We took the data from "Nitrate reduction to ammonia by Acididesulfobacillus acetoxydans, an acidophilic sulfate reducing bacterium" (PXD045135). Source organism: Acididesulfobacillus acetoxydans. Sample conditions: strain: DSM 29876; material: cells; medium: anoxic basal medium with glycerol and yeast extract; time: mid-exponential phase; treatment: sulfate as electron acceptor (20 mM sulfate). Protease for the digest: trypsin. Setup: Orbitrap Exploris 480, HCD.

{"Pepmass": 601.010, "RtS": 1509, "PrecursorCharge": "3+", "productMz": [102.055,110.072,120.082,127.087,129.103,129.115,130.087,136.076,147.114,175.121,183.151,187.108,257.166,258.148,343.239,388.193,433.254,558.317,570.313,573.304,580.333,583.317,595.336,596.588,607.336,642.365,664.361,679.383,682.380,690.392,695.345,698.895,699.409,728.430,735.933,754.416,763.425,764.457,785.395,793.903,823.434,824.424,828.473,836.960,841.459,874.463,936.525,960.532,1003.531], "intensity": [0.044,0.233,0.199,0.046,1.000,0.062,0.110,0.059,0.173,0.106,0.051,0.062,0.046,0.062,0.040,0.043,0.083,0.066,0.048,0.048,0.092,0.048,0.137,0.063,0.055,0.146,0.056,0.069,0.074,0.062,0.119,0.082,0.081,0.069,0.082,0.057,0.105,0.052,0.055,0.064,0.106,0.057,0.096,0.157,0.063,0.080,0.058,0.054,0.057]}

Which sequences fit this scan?
KFELPLHLKGTDFQK - 0.99

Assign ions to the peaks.
| m/z | ion |
|---|---|
| 147.114 | y1 |
| 695.345 | y6 |
| 823.434 | y7 |
| 936.525 | y8 |
| 642.365 | y11²⁺ |
| 698.895 | y12²⁺ |
| 763.425 | y13²⁺ |
| 836.960 | y14²⁺ |
| 728.430 | b6 |
| 433.254 | b7²⁺ |
| 690.392 | b12²⁺ |
| 129.103 | y1-H2O |
| 130.087 | y1-NH3 |
| 258.148 | y2-NH3 |
| 754.416 | y13-H2O²⁺ |
| 388.193 | b3-NH3 |
| 595.336 | p-NH3³⁺ |
| 102.055 | imm(E) |
| 110.072 | imm(H) |
| 120.082 | imm(F) |

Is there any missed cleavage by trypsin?
The number of missed sites is 2: after K1 and K9.

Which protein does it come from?
Methylated-DNA--protein-cysteine methyltransferase (DEACI_1070, A0A8S0XVN8), residues 300 to 314.